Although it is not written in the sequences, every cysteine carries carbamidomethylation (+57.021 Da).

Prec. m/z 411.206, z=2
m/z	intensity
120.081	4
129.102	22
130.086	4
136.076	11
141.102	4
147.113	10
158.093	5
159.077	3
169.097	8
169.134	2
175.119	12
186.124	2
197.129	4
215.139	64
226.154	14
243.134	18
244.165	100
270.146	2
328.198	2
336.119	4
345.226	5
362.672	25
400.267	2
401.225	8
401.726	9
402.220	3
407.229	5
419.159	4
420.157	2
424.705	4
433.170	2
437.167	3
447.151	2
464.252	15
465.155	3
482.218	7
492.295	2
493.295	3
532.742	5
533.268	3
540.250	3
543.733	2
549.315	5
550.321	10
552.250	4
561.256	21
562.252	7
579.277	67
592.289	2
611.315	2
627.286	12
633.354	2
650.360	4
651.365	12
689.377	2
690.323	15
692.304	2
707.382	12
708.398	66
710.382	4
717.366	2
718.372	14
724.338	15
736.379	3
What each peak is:
m/z 147.113: y1+
m/z 244.165: y2+
m/z 407.229: y3+
m/z 464.252: y4+
m/z 579.277: y5+
m/z 243.134: b2+
m/z 129.102: y1-H2O+
m/z 130.086: y1-NH3+
m/z 226.154: y2-H2O+
m/z 562.252: y5-NH3+
m/z 215.139: a2+
m/z 336.119: DGY internal
m/z 433.170: DGYP internal
m/z 136.076: immonium Y
Potential peptides:
1. LEDGYPK (fairly confident)
PTMs: none; Theoretical neutral mass: 820.3967 Da; Share of listed intensity explained: 50%; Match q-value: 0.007; Measured neutral mass: 820.397 Da; Residues the ladder does not order: L1-E2

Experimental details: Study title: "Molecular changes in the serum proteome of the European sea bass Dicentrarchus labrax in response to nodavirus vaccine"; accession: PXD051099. The sample was prepared from Dicentrarchus labrax. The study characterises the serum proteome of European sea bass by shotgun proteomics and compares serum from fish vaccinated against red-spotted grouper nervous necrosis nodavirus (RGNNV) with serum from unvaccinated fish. Sample details: material: blood serum. The protease used was trypsin. The data come from Orbitrap Exploris 480.